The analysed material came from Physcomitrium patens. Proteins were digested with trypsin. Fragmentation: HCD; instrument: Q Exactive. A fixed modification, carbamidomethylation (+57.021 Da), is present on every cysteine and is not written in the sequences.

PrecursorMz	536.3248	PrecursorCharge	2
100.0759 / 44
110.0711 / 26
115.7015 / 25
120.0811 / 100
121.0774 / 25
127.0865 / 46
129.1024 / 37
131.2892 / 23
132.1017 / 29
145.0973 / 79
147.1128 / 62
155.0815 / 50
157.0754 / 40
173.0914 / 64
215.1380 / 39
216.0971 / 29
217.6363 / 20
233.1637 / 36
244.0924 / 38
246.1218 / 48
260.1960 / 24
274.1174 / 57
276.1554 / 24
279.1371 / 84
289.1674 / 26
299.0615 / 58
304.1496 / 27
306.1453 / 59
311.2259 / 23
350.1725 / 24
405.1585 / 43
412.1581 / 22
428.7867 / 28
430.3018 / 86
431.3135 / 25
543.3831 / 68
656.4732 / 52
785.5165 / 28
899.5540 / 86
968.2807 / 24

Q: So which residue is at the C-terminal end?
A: Lysine (K)

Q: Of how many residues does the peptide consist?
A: It contains 10 residues.

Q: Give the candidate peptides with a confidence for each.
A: ATNELIGLIK (confidence 0.99)

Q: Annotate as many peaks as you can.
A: [(129.1024, "y1-H2O"), (145.0973, "a2"), (147.1128, "y1"), (155.0815, "b2-H2O"), (173.0914, "b2"), (260.1960, "y2"), (430.3018, "y4"), (543.3831, "y5"), (656.4732, "y6"), (785.5165, "y7"), (899.5540, "y8")]